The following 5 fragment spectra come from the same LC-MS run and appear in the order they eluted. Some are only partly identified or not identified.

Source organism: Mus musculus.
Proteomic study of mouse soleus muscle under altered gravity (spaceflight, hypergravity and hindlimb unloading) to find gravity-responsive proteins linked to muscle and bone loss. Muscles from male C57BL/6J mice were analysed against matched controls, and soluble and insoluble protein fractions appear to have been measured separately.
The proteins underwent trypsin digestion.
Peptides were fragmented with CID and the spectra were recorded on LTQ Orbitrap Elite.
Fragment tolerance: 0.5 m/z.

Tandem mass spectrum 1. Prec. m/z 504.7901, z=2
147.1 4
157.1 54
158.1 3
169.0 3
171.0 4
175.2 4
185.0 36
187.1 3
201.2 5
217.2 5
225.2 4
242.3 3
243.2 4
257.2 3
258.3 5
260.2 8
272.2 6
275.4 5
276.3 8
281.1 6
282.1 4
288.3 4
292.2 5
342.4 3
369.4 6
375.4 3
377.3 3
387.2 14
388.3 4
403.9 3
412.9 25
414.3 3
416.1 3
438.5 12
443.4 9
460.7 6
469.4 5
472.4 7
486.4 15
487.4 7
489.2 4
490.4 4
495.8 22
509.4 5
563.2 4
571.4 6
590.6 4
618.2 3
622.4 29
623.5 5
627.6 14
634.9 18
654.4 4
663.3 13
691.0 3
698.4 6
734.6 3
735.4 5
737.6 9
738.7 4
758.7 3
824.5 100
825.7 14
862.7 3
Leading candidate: ALSDIAYKK (0.99)
Ion assignments:
mz,ion
824.5,y7+
157.1,a2+
185.0,b2+
622.4,y5+
412.9,y7++
495.8,p-H2O++
825.7,y7+ isotope
387.2,b4+
438.5,y3+
737.6,y6+
272.2,b3+
571.4,b6+
509.4,y4+
275.4,y2+
623.5,y5+ isotope
388.3,b4+ isotope
147.1,y1+
738.7,y6+ isotope
257.2,y2-H2O+

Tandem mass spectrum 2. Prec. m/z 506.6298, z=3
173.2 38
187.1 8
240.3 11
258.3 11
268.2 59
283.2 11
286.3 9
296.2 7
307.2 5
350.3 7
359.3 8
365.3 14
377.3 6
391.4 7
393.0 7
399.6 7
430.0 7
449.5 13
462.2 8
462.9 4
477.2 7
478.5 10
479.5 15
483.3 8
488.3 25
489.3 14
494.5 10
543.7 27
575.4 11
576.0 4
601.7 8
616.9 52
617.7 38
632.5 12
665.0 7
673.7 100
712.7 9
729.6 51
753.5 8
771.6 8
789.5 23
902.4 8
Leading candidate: ATIFVKEPPQFIK (0.99)
Ion assignments:
mz,ion
673.7,y11++
268.2,b3-H2O+ or y4++
616.9,y10++
729.6,y6+
173.2,b2+
543.7,y9++
789.5,b7+
365.3,y6++
449.5,y11+++
632.5,y5+
258.3,a3+
286.3,b3+
771.6,b7-H2O+
430.0,y7++

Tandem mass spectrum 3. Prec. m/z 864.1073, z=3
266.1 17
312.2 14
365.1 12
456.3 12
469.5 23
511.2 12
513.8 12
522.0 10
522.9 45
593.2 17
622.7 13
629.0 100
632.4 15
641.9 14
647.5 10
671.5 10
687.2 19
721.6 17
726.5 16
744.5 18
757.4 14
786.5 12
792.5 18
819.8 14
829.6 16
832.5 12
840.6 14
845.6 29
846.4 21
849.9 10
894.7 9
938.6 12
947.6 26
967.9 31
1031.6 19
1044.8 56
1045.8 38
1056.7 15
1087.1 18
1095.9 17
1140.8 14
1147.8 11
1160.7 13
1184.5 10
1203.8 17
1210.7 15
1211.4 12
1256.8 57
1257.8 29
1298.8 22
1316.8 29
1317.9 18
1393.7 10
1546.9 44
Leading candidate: GLTEQQTQFTSLPDPPEVEFAKK (0.90)
Ion assignments:
mz,ion
629.0,y11++
1256.8,y11+
1044.8,y9+
522.9,y9++
1546.9,b14+
1045.8,y9+ isotope
967.9,y17++
1316.8,b12-H2O+
1257.8,y11+ isotope
845.6,y22+++
947.6,y8+
1031.6,y18++
1317.9,b12-H2O+ isotope
1095.9,y19++
721.6,y6+
1210.7,y21++
832.5,y7-H2O+

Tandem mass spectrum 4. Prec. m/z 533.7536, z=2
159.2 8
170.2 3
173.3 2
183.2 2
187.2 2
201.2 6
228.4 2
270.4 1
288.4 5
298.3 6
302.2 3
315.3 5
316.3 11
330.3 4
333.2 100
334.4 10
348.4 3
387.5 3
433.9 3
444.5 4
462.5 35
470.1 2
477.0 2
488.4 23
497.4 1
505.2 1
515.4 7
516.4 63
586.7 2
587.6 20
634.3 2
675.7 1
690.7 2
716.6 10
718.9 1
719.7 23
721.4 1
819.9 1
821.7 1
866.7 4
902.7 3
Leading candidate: EAFWAEWK (0.60)
Ion assignments:
mz,ion
333.2,y2+
516.4,b4-H2O+ or y4-NH3+
462.5,y3+
719.7,y5+
587.6,b5-H2O+
316.3,y2-NH3+
716.6,b6-H2O+
159.2,W immonium
515.4,y4-H2O+
201.2,b2+
315.3,y2-H2O+
866.7,y6+
330.3,b3-H2O+
444.5,y3-H2O+
433.9,y6++
348.4,b3+
902.7,b7-H2O+

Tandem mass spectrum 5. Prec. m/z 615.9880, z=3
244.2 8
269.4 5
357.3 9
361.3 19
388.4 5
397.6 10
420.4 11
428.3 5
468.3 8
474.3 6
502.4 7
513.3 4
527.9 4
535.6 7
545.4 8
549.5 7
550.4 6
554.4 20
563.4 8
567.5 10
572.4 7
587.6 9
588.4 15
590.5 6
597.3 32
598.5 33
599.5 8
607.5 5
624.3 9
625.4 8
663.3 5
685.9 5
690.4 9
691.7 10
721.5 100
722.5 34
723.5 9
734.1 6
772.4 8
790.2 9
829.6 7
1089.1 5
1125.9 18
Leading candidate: GKTLSSFFGSLPGFSSAR (0.90)
Ion assignments:
mz,ion
721.5,y7+ or b7+
597.3,y17+++
554.4,b11-H2O++ or y11-H2O++
361.3,b7++ or y7++
1125.9,y11+ or b11+
420.4,y4+
567.5,y5+
624.3,y6+
244.2,b5++
549.5,y5-H2O+
607.5,y6-NH3+